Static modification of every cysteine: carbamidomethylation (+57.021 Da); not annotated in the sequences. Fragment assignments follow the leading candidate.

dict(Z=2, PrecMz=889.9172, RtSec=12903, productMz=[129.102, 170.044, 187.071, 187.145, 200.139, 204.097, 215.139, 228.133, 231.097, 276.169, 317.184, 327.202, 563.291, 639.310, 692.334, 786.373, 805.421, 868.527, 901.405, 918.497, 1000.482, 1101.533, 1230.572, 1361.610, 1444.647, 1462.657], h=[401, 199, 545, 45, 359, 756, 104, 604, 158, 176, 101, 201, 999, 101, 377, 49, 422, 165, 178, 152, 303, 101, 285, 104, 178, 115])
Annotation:
204.10	y2
228.13	int LN
187.07	y2-NH3
200.14	int LN-CO
1000.48	b8
1230.57	b10
1444.65	b12-H2O
901.41	b7
276.17	b2
231.10	int TE
1462.66	b12
1361.61	b11
215.14	int TL
317.18	y3
639.31	b5
1101.53	b9
786.37	b6
187.15	int TL-CO
Interpretation: FKSEFFDVTEMTLNA [near certain]
Molecular formula: C81H119N17O26S | Theoretical neutral mass: 1777.8233 Da | Bond coverage: 10 of 14 | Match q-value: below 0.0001

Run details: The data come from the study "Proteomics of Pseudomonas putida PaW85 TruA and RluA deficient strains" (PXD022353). organism=Pseudomonas putida KT2440. The sample: strain: PaW85 (KT2440 isogenic); material: whole cells; genotype: truA deletion; medium: M9 glucose + casamino acids; time: mid-log phase. The proteins were cleaved with trypsin. These spectra were measured on LTQ Orbitrap XL.